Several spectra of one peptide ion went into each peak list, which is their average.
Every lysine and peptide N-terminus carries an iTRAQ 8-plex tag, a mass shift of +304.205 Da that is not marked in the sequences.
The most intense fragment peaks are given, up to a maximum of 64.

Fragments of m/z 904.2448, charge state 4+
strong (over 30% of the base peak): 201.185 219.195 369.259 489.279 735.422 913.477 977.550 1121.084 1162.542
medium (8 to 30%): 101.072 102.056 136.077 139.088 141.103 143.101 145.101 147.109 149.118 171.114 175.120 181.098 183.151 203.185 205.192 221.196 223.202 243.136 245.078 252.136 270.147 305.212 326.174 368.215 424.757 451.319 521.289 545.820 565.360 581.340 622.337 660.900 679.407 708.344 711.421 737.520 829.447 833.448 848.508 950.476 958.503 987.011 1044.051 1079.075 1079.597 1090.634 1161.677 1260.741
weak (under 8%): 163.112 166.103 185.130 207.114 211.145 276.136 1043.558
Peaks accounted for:
mz,ion
175.120,y1
708.344,y6
950.476,y8
1162.542,y10
833.448,y12++
958.503,y14++
1121.084,y17++
521.289,b2
622.337,b3
735.422,b4
848.508,b5
977.550,b6
1090.634,b7
1161.677,b8
1260.741,b9
326.174,int(PLD)
101.072,Q immonium
102.056,E immonium
136.077,Y immonium
305.212,intact tag
Rank 1: TDTLLEIAVLPLDSYAKPDIEANYQGR
Reliability: near certain, 99%
PTMs: only the fixed ones
Elemental formula: C148[13C]14H261N39[15N]2O51
Monoisotopic mass: 3612.9501 Da
Share of listed intensity explained: 42%
Residues whose order the peaks leave open: T1-D2, P11-D13, S14-Y15, A16-K17, P18-D19, I20-E21, A22-G26

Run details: Sample origin: Escherichia coli. Tandem mass spectra were obtained by HCD.